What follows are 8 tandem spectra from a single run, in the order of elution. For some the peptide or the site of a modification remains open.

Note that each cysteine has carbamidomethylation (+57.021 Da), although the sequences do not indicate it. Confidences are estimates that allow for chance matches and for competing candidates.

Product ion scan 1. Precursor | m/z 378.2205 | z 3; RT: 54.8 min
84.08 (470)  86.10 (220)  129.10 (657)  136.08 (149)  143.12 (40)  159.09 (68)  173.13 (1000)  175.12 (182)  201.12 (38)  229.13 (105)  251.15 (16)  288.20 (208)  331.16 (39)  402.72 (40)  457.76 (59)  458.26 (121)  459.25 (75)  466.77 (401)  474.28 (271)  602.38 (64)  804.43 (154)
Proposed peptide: SIKSDKWIR
ID confidence: 0.99
Close rivals: none
Peak labels:
84.08 imm K-NH3
86.10 imm L/I
159.09 imm W
173.13 a2
175.12 y1
201.12 b2
229.13 y3-NH3++
288.20 y2
402.72 y6++
457.76 y7-H2O++
459.25 int KSDK
466.77 y7++
474.28 y3
602.38 y4
804.43 y6

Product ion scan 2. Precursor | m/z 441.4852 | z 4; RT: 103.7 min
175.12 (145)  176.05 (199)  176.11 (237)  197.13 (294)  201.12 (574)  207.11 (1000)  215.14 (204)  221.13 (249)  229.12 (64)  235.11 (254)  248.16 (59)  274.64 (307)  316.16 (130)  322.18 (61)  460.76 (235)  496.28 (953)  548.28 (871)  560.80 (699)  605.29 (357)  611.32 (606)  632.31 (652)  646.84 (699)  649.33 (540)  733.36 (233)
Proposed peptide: ELDLATEAGLRQPHGR
ID confidence: 0.65
Close rivals: ELDLATEAGIRQPHGR - 0.20
Leucine and isoleucine cannot be told apart here.
Peak labels, assuming the first:
175.12 y1
215.14 a2
460.76 y8++
496.28 y9++
560.80 y10++
611.32 y11++
646.84 y12++

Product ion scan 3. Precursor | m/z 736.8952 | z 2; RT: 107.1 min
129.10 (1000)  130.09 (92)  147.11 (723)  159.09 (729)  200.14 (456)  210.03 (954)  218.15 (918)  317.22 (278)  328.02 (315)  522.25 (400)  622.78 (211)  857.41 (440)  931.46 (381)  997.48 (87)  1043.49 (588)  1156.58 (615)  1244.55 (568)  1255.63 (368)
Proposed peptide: LRDEAGGSAWLVAK
ID confidence: 0.90
Close rivals: none
Peak labels:
129.10 y1-H2O
130.09 y1-NH3
147.11 y1
159.09 imm W
200.14 y2-H2O
218.15 y2
317.22 y3
522.25 b10++
857.41 b9
1043.49 b10
1156.58 b11
1255.63 b12

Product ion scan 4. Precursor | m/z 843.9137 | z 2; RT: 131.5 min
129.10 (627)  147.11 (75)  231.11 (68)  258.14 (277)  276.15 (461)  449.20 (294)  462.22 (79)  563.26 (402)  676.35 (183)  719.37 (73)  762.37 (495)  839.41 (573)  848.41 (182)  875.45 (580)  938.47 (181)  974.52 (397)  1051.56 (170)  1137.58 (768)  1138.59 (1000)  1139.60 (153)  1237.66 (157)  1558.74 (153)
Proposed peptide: KDYNDLVYLTADEK
ID confidence: 0.99
Close rivals: none
Peak labels:
129.10 y1-H2O
147.11 y1
258.14 y2-H2O
276.15 y2
462.22 y4
563.26 y5
676.35 y6
839.41 y7
848.41 b7
938.47 y8
1051.56 y9
1558.74 y13
Probable co-eluting peptide: FTAEVYVLSKEEGGR/2 at m/z 842.93, with b4 449.20, y7 762.37, y8 875.45, y9 974.52, y10 1137.58

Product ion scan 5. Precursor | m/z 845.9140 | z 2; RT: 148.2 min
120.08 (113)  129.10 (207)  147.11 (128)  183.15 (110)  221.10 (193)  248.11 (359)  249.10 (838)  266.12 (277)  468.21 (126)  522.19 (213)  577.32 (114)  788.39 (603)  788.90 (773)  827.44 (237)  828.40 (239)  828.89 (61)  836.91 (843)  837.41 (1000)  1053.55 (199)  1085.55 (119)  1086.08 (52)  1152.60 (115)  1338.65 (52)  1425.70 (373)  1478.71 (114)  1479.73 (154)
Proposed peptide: QHSADVETFVSETIK
ID confidence: 0.90
Close rivals: none
Peak labels:
120.08 imm F
129.10 y1-H2O
147.11 y1
248.11 b2-H2O
249.10 b2-NH3
266.12 b2
522.19 b5-NH3
577.32 y5
836.91 p-H2O++
837.41 p-NH3++
1053.55 y9
1152.60 y10
1338.65 y12
1425.70 y13

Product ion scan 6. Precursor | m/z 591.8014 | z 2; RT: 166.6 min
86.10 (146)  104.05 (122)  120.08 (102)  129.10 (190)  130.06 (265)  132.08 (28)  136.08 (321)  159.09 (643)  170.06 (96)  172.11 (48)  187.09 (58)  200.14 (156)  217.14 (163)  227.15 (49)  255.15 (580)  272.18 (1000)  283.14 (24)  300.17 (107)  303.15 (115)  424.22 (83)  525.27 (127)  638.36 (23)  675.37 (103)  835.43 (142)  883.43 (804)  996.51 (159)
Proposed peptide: WLGGMLTNYK
ID confidence: 0.99
Close rivals: none
Peak labels:
86.10 imm L/I
104.05 imm M
129.10 y1-H2O
136.08 imm Y
159.09 imm W
272.18 a2
300.17 b2
424.22 y3
525.27 y4
638.36 y5
883.43 y8
996.51 y9

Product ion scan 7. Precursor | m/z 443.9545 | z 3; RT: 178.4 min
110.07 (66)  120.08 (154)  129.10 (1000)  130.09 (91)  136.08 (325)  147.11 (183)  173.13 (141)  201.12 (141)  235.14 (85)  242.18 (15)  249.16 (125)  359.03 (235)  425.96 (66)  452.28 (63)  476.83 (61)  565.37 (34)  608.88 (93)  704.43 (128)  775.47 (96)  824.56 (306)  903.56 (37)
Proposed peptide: LSLLKAPFTLVK
ID confidence: 0.99
Close rivals: none
Peak labels:
120.08 imm F
129.10 y1-H2O
130.09 y1-NH3
147.11 y1
173.13 a2
201.12 b2
452.28 y8++
565.37 y10++
608.88 y11++
704.43 y6
775.47 y7
903.56 y8

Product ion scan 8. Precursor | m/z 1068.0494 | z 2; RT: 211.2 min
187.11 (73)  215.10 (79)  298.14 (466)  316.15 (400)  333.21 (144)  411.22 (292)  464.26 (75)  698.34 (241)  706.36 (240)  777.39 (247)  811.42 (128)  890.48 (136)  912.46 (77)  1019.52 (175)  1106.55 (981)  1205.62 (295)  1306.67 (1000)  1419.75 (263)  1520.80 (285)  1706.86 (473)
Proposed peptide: DVTIGETITVSELANQMSVK
ID confidence: 0.99
Close rivals: none
Peak labels:
187.11 a2
215.10 b2
298.14 b3-H2O
316.15 b3
333.21 y3
411.22 b4-H2O
464.26 y4
698.34 b7-H2O
706.36 y6
777.39 y7
811.42 b8-H2O
890.48 y8
912.46 b9-H2O
1019.52 y9
1106.55 y10
1205.62 y11
1306.67 y12
1419.75 y13
1520.80 y14
1706.86 y16

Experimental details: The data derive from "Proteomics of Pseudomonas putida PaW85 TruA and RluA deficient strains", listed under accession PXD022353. Sample: Pseudomonas putida KT2440. Conditions of this sample: strain: PaW85 (KT2440 isogenic); material: whole cells; genotype: rluA deletion; medium: M9 glucose + casamino acids; time: mid-log phase. Protease for the digest: trypsin. What were the spectra measured on? LTQ Orbitrap XL.